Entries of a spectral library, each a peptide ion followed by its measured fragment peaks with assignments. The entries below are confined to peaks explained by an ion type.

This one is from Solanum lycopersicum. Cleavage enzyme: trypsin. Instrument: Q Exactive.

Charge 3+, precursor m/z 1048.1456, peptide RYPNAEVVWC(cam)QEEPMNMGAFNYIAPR
159.092/196 = immonium W|175.119/170 = y1|258.109/128 = QE internal|272.173/259 = y2
343.143/237 = PMN internal|343.210/598 = y3|456.295/175 = y4|731.352/505 = b6
733.395/165 = y6|830.417/493 = b7|880.461/448 = y7|929.490/1000 = b8
1008.529/863 = y9|1115.565/564 = b9|1139.569/401 = y10|1253.609/418 = y11
1254.613/456 = y11 13C|1275.589/167 = b10|1464.672/176 = y13-NH3|1481.693/987 = y13
1633.753/163 = a13|1661.740/488 = b13
Estimated confidence: 99%

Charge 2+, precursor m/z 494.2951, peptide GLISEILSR
143.118/407 = a2|171.112/157 = b2|173.129/44 = IS-CO internal|175.119/38 = y1
201.124/51 = IS internal|262.150/65 = y2|375.236/49 = y3|488.320/167 = y4
617.364/151 = y5|704.394/1000 = y6|817.479/356 = y7
Estimated confidence: 99%